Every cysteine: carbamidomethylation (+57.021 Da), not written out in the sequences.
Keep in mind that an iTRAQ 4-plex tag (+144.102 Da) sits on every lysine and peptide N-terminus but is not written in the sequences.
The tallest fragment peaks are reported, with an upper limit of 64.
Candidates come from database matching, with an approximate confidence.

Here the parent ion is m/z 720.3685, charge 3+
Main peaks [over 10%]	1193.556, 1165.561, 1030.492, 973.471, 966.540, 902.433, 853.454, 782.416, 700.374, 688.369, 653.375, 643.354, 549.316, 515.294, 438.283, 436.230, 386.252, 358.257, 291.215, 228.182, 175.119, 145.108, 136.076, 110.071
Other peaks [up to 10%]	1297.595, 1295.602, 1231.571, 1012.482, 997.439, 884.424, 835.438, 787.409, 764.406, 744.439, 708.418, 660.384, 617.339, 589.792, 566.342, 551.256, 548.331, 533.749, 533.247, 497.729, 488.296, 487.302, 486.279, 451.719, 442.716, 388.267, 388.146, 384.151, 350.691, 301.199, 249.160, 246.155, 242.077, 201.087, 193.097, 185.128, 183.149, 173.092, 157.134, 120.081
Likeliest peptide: AGLEQGSDAGYLAESQKF (prob. 0.99)
Mods: only the fixed ones
Calculated mass: 2158.0786 Da
Precursor mass error: +2.3 ppm
Bond coverage: 14 of 17
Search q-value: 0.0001
Species: Mus musculus
Order not shown by the fragments: A1-L3, K17-F18
Matched peaks: 120.081 -> F immonium; 136.076 -> Y immonium; 145.108 -> cleaved tag; 157.134 -> internal-LA-CO; 173.092 -> internal-AE-CO; 185.128 -> internal-LA; 201.087 -> internal-AE; 358.257 -> a3+; 386.252 -> b3+; 388.146 -> internal-QGSD; 438.283 -> y2+; 487.302 -> a4+; 488.296 -> internal-SQK; 515.294 -> b4+; 548.331 -> y3-H2O+; 549.316 -> y3-NH3+; 566.342 -> y3+; 617.339 -> internal-ESQK; 643.354 -> b5+; 653.375 -> y4+; 700.374 -> b6+; 764.406 -> y5-H2O+; 782.416 -> y5+; 787.409 -> b7+; 835.438 -> y6-H2O+; 853.454 -> y6+; 884.424 -> b8-H2O+; 902.433 -> b8+; 966.540 -> y7+; 973.471 -> b9+; 1012.482 -> b10-H2O+; 1030.492 -> b10+; 1165.561 -> a11+; 1193.556 -> b11+

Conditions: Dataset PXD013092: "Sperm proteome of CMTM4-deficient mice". The sample derives from Mus musculus. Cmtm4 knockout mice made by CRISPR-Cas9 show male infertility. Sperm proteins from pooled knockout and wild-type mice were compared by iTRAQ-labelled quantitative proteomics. Sample details: material: sperm; itraq mix: Cmtm4 knockout and wild type. The protease here was trypsin. Recorded on Q Exactive.